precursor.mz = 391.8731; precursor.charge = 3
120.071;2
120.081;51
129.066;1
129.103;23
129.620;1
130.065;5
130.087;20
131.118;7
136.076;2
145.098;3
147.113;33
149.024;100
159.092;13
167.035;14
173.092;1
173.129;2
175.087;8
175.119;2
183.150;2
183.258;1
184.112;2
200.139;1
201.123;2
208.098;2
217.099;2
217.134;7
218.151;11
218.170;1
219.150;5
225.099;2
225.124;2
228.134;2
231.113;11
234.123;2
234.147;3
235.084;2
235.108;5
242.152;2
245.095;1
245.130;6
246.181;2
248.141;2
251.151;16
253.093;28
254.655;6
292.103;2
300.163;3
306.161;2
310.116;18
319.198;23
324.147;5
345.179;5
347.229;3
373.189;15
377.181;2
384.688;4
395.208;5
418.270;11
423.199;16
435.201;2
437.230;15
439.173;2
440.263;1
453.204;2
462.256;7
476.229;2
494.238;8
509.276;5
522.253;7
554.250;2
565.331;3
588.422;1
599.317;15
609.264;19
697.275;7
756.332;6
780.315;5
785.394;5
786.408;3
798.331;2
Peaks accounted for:
120.081,immonium F
129.103,y1-H2O
130.087,y1-NH3
147.113,y1
159.092,immonium W
225.124,b2-NH3
242.152,b2
246.181,y2
300.163,y5^2+
347.229,y3
384.688,y6-NH3^2+
439.173,WHD internal
462.256,y4
522.253,y8-NH3^2+
599.317,y5
785.394,y6
Suggested sequence: LQFWHDTVK
Est. probability: 99%
Precursor error: -0.3 ppm; Bonds covered: 7 of 8; Neutral mass: 1172.597 Da

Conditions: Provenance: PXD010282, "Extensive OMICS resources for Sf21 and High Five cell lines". Organisms in this study: Spodoptera frugiperda and Trichoplusia ni. Experimental condition: strain: High Five; material: cells; extract: tryptic peptides, high pH reversed-phase prefractionated; method: MaxQuant Andromeda peak list, HCD FTMS. Digestion of the proteins employed trypsin. Peaks come from MaxQuant's processed lists, in which most multiply charged fragments are given as 1+.